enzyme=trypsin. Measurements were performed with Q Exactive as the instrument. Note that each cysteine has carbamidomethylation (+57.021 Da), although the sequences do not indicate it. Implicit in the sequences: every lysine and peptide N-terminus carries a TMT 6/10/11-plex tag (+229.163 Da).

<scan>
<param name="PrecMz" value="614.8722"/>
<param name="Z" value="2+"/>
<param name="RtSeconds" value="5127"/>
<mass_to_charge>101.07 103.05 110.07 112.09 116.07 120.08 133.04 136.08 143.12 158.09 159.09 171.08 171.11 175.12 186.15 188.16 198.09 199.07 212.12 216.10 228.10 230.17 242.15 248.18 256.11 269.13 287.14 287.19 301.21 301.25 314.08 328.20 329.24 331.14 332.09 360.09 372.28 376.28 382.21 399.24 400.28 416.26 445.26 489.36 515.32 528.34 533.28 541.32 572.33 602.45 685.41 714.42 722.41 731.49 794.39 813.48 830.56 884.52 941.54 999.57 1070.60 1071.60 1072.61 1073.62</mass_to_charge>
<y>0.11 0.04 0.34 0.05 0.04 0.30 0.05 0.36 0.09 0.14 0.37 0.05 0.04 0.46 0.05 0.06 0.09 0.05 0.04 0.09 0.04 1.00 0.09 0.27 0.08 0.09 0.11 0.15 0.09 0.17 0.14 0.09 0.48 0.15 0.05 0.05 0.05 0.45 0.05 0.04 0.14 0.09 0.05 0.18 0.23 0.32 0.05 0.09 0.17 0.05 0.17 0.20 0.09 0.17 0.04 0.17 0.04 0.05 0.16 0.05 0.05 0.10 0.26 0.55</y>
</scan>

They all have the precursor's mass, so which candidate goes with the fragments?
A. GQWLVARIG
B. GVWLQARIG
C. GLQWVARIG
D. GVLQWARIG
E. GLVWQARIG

C, namely GLQWVARIG. Number of matched b and y ions: 6 for A, 5 for B, 8 for C, 4 for D and 6 for E.

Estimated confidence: 0.99
Ions assigned:
101.07 → imm. Q
112.09 → imm. R-NH3
159.09 → imm. W
171.11 → y2-H2O
230.17 → cleaved tag
287.19 → b1
328.20 → y3-NH3
372.28 → a2
399.24 → y4-NH3
400.28 → b2
416.26 → y4
515.32 → y5
528.34 → b3
714.42 → b4
813.48 → b5
884.52 → b6